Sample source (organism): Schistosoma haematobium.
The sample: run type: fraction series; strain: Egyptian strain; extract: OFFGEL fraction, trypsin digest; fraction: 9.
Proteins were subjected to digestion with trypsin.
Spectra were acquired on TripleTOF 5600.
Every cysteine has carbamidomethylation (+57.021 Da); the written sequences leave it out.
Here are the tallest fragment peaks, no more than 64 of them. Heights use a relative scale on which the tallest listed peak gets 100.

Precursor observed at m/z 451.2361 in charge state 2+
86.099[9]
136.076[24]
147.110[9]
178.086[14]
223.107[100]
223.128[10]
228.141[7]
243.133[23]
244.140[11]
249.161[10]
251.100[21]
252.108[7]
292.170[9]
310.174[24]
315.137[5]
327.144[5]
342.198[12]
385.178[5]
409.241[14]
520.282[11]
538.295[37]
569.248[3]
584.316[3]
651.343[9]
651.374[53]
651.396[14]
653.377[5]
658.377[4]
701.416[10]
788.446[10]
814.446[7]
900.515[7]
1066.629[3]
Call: YSIYLDK
Posterior probability: 0.70
Other possibilities: something unlisted (confidence 0.30)
Explained peaks: 223.107 -> a2+, 651.374 -> y5+, 538.295 -> y4+, 136.076 -> imm Y, 251.100 -> b2+, 520.282 -> y4-H2O+, 86.099 -> imm L/I, 147.110 -> y1+